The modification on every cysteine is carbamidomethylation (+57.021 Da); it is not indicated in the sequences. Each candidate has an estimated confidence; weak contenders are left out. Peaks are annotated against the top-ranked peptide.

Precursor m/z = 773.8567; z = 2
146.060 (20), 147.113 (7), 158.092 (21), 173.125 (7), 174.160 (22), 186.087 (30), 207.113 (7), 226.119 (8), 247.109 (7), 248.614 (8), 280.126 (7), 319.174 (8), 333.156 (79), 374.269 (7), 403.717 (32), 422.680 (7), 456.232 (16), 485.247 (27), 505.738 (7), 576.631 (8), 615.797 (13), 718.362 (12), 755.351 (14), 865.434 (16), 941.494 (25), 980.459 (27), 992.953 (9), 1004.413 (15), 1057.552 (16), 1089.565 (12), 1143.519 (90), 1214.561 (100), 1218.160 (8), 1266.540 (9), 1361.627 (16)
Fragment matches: 319.174 is y3 | 456.232 is y4 | 718.362 is y6 | 865.434 is y7 | 980.459 is y8 | 1143.519 is y9 | 1214.561 is y10 | 1361.627 is y11 | 186.087 is b2 | 333.156 is b3 | 158.092 is a2
Match: NAFAYDFYVHGSR (0.99)
Modified residues: none; Chemical formula: C72H95N19O20; Monoisotopic mass: 1545.7001 Da; Intensity explained: 58%; Backbone bonds with an ion: 8 of 12; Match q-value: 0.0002; Protein match: Uncharacterized helicase C28H8.3 (C28H8.3, Q09475); Residues: 1635-1647; Protein's organism: Caenorhabditis elegans; Order not shown by the fragments: N1-A2, Y8-V9, G11-R13

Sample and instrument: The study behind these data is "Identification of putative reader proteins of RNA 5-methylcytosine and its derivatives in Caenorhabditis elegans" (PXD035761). Species sampled: Caenorhabditis elegans. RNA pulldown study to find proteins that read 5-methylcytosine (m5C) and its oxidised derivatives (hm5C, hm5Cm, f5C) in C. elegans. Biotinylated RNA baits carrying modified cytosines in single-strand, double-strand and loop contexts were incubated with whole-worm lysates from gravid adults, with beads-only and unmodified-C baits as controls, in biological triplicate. Experimental condition: material: whole worm lysate, RNA bait pulldown; time: gravid adult; medium: NGM plates with E. coli HB101. Protein digestion was performed with trypsin. Data acquired on Q Exactive. Fragment m/z values are singly charged equivalents where a charge could be assigned, and as recorded otherwise.